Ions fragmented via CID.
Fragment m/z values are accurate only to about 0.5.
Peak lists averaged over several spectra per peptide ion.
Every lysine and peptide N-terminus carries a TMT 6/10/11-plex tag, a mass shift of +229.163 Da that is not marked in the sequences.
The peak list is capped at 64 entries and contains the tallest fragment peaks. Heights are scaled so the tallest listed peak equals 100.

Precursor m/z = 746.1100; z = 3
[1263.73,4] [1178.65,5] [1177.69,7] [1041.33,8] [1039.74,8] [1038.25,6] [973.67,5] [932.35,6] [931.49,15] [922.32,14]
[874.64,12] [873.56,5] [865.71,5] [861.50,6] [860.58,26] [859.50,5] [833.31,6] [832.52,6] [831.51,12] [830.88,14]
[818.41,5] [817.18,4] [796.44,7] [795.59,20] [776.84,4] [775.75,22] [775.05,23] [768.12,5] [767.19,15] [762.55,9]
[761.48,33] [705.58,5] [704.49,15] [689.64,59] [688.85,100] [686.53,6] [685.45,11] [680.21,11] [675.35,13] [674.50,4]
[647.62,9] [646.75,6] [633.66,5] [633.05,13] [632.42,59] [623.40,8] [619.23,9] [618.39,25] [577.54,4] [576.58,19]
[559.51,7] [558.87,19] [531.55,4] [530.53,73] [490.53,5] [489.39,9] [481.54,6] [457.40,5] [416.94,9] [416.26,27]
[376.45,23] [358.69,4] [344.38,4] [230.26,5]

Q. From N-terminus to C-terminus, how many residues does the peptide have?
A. The peptide has 15 residues.

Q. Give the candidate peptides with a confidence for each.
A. KEDIDGFLVGGASLK 99%

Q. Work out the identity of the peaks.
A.
358.69	b2^2
376.45	y1
416.26	b3^2
489.39	y2
530.53	b5^2
558.87	b6^2
559.51	a1
576.58	y3
577.54	y3+i
623.40	b7-H2O^2
632.42	b7^2
688.85	b8^2
704.49	y5
705.58	y5+i
761.48	y6
762.55	y6+i
767.19	b10^2
795.59	b11^2
830.88	b12^2
831.51	b3
832.52	b3+i
860.58	y7
861.50	y7+i
874.64	b13^2
931.49	b14^2
973.67	y8
1177.69	y10
1178.65	y10+i
1263.73	b7